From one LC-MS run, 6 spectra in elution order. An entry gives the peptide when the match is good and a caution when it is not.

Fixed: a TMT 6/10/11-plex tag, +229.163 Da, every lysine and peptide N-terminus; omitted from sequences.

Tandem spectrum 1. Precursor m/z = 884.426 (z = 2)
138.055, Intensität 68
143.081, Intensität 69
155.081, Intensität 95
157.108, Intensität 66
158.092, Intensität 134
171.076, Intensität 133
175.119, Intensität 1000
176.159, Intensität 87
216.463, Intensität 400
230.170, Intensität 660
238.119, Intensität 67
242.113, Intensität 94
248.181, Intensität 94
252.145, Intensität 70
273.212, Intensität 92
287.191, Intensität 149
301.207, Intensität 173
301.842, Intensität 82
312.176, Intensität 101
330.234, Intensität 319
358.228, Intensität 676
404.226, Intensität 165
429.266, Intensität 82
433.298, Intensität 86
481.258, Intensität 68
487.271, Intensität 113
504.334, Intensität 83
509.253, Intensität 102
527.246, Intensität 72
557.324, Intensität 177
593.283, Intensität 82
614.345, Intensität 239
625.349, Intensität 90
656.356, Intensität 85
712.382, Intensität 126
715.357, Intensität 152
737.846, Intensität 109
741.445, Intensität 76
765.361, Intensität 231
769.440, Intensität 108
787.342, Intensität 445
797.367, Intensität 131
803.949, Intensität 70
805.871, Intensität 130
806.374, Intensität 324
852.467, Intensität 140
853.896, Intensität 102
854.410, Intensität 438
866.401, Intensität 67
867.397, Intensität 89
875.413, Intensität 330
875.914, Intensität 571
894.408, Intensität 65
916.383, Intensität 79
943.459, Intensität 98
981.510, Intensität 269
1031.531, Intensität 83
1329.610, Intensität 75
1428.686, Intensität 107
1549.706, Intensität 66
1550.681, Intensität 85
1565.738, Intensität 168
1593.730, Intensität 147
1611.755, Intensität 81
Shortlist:
* QEYDESGPSIVHR + a sodium ion in place of a proton (+21.982 Da) (site open) (prob. 90%)
Precursor neutral mass: 1766.837 Da
Annotation: 175.119: y1, 312.176: y2, 852.467: y8, 981.510: y9, 358.228: b1, 487.271: b2, 787.342: b4, 916.383: b5, 1593.730: b12, 797.367: b12^2, 157.108: y1-H2O, 158.092: y1-NH3, 330.234: a1, 1565.738: a12, 875.413: precursor-H2O^2, 875.914: precursor-NH3^2, 155.081: int GP, 242.113: int SGP, 230.170: cleaved tag

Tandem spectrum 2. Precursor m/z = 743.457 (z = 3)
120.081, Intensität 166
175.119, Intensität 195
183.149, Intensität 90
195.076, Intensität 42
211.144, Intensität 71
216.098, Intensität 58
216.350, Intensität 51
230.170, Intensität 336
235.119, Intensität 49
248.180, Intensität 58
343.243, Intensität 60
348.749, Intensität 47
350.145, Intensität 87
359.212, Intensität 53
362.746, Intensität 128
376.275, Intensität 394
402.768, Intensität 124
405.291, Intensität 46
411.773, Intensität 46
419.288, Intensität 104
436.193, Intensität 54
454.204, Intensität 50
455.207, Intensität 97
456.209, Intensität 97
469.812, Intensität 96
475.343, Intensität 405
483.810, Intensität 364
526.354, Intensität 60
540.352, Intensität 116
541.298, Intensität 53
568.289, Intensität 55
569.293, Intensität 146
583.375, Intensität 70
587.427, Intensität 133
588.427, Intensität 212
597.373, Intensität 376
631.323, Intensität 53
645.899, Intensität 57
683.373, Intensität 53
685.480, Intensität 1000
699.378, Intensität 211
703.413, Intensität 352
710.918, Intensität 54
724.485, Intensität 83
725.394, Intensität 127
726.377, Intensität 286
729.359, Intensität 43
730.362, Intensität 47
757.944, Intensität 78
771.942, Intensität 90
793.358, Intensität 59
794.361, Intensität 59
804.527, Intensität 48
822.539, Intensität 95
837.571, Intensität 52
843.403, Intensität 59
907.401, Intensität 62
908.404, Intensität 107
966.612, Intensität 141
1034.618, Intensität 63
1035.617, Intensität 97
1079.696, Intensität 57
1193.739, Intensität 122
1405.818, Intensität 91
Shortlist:
* KHLEINPDHPIVK picked at isotope +1 (prob. 99%)
Molecular formula: C94[13C]12H174N23[15N]3O25; Monoisotopic mass: 2226.3457 Da; Matched intensity: 64%; Precursor neutral mass: 2227.349 Da (M+1 peak)
Annotation: 376.275: y1, 475.343: y2, 588.427: y3, 685.480: y4, 343.243: y4^2, 822.539: y5, 411.773: y5^2, 1034.618: y7, 587.427: b1, 724.485: b2, 362.746: b2^2, 837.571: b3, 419.288: b3^2, 966.612: b4, 483.810: b4^2, 1079.696: b5, 540.352: b5^2, 1193.739: b6, 597.373: b6^2, 645.899: b7^2, 1405.818: b8, 703.413: b8^2, 771.942: b9^2, 183.149: int PI-CO, 211.144: int PI, 235.119: int HP, 350.145: int PDH, 230.170: cleaved tag, 1035.617: y7 iso1

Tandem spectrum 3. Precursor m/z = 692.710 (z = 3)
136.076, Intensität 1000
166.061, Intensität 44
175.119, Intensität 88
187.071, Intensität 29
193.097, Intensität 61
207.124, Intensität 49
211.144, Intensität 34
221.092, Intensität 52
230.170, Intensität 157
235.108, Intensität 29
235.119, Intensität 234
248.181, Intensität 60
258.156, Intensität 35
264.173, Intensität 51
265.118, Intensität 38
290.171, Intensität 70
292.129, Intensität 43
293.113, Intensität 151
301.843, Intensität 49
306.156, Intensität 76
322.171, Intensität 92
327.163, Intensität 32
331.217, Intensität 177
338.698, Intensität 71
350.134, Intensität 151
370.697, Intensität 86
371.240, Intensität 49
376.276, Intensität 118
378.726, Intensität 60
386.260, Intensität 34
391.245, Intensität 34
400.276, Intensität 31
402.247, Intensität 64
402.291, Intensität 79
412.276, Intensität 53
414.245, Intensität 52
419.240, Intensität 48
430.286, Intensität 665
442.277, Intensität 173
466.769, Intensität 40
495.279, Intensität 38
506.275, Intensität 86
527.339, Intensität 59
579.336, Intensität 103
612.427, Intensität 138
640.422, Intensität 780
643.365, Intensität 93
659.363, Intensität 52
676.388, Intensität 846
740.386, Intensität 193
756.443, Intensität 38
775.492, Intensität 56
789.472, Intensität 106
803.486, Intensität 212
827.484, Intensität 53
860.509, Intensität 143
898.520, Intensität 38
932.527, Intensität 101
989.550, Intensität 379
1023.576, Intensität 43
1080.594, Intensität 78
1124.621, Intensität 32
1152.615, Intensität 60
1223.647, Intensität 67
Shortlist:
* TVPIYEGYALPHAIM(ox)R (prob. 95%)
Molecular formula: C93[13C]4H151N22[15N]O25S; Monoisotopic mass: 2075.1077 Da; Matched intensity: 88%; Precursor neutral mass: 2075.108 Da
Annotation: 175.119: y1, 506.275: y4, 322.171: y5^2, 740.386: y6, 370.697: y6^2, 331.217: b1, 430.286: b2, 527.339: b3, 640.422: b4, 803.486: b5, 932.527: b6, 989.550: b7, 1152.615: b8, 1223.647: b9, 258.156: y2-CH4SO, 371.240: y3-CH4SO, 442.277: y4-CH4SO, 579.336: y5-CH4SO, 290.171: y5-CH4SO^2, 676.388: y6-CH4SO, 338.698: y6-CH4SO^2, 789.472: y7-CH4SO, 860.509: y8-CH4SO, 1023.576: y9-CH4SO, 1080.594: y10-CH4SO, 412.276: b2-H2O, 402.291: a2, 612.427: a4, 775.492: a5, 1124.621: a8, 187.071: int EG, 193.097: int GY-CO, 207.124: int PH-CO, 211.144: int PI, 221.092: int GY, 235.108: int YA, 235.119: int PH, 265.118: int YE-CO, 292.129: int GYA, 293.113: int YE, 306.156: int PHA, 350.134: int YEG, 419.240: int ALPH, 136.076: Imm-Y, 230.170: cleaved tag

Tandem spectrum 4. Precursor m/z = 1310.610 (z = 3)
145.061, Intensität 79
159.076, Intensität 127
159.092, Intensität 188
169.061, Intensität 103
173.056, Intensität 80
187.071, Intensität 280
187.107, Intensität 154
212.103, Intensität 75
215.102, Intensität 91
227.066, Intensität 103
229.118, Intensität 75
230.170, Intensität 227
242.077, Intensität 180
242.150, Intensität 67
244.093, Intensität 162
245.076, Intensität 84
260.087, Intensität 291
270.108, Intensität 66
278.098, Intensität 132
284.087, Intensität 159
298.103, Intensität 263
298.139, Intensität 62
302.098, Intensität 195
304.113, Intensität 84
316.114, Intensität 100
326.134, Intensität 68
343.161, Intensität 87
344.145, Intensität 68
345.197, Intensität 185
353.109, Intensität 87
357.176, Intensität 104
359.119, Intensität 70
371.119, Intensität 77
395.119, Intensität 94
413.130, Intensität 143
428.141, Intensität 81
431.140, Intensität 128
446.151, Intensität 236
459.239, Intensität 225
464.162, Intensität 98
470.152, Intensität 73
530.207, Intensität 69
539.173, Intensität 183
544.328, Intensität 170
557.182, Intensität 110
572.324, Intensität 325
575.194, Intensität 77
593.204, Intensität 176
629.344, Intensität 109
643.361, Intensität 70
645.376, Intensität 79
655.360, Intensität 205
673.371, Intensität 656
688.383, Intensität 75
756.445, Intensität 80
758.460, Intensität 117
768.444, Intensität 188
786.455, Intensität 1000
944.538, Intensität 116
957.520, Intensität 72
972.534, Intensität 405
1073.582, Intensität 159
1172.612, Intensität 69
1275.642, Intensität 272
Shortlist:
* DNLTLWTSDMQTEGEDSQKDQLQDVEGEDGS picked at isotope +1 (prob. 85%)
Molecular formula: C156[13C]8H256N40[15N]2O67S; Monoisotopic mass: 3927.7846 Da; Matched intensity: 83%; Precursor neutral mass: 3928.808 Da (M+1 peak)
Annotation: 278.098: y3, 464.162: y5, 593.204: y6, 345.197: b1, 459.239: b2, 572.324: b3, 673.371: b4, 786.455: b5, 972.534: b6, 1073.582: b7, 1275.642: b9, 145.061: y2-H2O, 260.087: y3-H2O, 446.151: y5-H2O, 575.194: y6-H2O, 655.360: b4-H2O, 768.444: b5-H2O, 544.328: a3, 645.376: a4, 758.460: a5, 944.538: a6, 159.076: int EG-CO, 169.061: int EG-H2O, 173.056: int DG, 187.071: int EG, 187.107: int DV-CO, 215.102: int DV, 227.066: int ED-H2O, 229.118: int VE, 242.150: int QL, 244.093: int DQ, 245.076: int ED, 284.087: int GED-H2O, 298.103: int EGE-H2O, 302.098: int GED, 304.113: int TSD, 316.114: int EGE, 326.134: int DVE-H2O, 343.161: int QDV, 344.145: int DVE, 357.176: int DQL, 359.119: int GEDG, 431.140: int EGED, 688.383: int DSQK, 159.092: Imm-W, 230.170: cleaved tag

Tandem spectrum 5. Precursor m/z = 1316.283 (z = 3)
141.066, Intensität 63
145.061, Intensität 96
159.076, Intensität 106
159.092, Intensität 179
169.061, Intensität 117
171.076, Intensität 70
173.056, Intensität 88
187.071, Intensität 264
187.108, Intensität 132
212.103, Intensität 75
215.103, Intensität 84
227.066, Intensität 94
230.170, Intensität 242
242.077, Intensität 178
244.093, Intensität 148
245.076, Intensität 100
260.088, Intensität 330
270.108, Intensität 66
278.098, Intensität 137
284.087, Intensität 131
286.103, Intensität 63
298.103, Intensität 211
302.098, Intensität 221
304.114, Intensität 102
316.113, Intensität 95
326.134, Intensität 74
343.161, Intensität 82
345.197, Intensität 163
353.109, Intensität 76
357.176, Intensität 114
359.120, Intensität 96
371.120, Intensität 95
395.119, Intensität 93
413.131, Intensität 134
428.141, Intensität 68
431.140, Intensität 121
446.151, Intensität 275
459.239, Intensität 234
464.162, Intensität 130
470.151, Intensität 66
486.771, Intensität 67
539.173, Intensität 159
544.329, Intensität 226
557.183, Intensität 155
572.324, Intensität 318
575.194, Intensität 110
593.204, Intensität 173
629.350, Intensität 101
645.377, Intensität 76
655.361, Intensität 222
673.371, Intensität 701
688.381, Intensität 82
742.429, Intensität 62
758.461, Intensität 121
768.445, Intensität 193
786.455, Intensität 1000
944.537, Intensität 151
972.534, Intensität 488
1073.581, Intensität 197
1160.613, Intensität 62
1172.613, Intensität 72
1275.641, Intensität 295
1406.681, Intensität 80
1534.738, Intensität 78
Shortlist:
* DNLTLWTSDM(ox)QTEGEDSQKDQLQDVEGEDGS picked at isotope +2 (prob. 80%)
Precursor neutral mass: 3945.827 Da (M+2 peak)
Annotation: 278.098: y3, 464.162: y5, 593.204: y6, 345.197: b1, 459.239: b2, 572.324: b3, 673.371: b4, 786.455: b5, 972.534: b6, 1073.581: b7, 1160.613: b8, 1275.641: b9, 145.061: y2-H2O, 260.088: y3-H2O, 446.151: y5-H2O, 575.194: y6-H2O, 655.361: b4-H2O, 768.445: b5-H2O, 544.329: a3, 645.377: a4, 758.461: a5, 944.537: a6, 159.076: int EG-CO, 169.061: int EG-H2O, 173.056: int DG, 187.071: int EG, 187.108: int DV-CO, 215.103: int DV, 227.066: int ED-H2O, 244.093: int DQ, 245.076: int ED, 284.087: int GED-H2O, 286.103: int TSD-H2O, 298.103: int EGE-H2O, 302.098: int GED, 304.114: int TSD, 316.113: int EGE, 343.161: int QDV, 357.176: int DQL, 359.120: int GEDG, 431.140: int EGED, 688.381: int DSQK, 159.092: Imm-W, 230.170: cleaved tag

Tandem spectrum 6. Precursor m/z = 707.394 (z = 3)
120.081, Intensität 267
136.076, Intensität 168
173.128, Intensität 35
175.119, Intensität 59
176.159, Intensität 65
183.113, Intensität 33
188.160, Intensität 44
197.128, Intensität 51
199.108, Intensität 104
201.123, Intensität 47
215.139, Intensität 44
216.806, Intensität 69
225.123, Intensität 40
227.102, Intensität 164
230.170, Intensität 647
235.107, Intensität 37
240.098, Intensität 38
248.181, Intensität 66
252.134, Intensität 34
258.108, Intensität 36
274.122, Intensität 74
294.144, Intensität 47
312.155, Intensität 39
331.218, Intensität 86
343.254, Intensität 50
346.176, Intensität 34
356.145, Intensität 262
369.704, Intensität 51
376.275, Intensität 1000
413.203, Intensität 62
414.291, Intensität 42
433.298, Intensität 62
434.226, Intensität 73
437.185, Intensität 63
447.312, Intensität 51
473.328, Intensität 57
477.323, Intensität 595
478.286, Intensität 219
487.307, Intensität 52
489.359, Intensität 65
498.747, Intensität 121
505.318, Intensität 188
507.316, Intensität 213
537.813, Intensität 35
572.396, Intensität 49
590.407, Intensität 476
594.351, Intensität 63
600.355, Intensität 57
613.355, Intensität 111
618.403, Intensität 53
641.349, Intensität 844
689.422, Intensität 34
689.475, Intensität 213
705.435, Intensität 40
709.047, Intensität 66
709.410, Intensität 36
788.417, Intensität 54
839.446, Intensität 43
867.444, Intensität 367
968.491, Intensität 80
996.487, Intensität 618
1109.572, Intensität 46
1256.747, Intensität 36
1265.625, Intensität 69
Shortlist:
* TFYPEEISSM(ox)VLTK picked at isotope +1 (prob. 90%)
Molecular formula: C91[13C]8H157N17[15N]2O29S; Monoisotopic mass: 2118.1324 Da; Matched intensity: 74%; Precursor neutral mass: 2119.160 Da (M+1 peak)
Annotation: 376.275: y1, 477.323: y2, 590.407: y3, 689.475: y4, 331.218: b1, 478.286: b2, 641.349: b3, 867.444: b5, 996.487: b6, 1109.572: b7, 572.396: y3-H2O, 1265.625: b9-H2O, 613.355: a3, 839.446: a5, 968.491: a6, 173.128: int IS-CO, 183.113: int IS-H2O, 197.128: int LT-H2O, 199.108: int PE-CO, 201.123: int IS, 215.139: int LT, 227.102: int PE, 356.145: int PEE, 120.081: Imm-F, 136.076: Imm-Y, 230.170: cleaved tag

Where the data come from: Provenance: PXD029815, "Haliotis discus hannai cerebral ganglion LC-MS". The sample is from Haliotis discus hannai. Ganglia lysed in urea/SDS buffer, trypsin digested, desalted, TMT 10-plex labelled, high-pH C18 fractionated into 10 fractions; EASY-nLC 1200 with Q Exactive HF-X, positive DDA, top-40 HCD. Sample details: run type: fraction series; material: cerebral ganglion; time of day: 00:00 (group D) and 12:00 (group L) mixed in TMT set. Peptides were produced with trypsin as the protease. Fragmentation was done with HCD.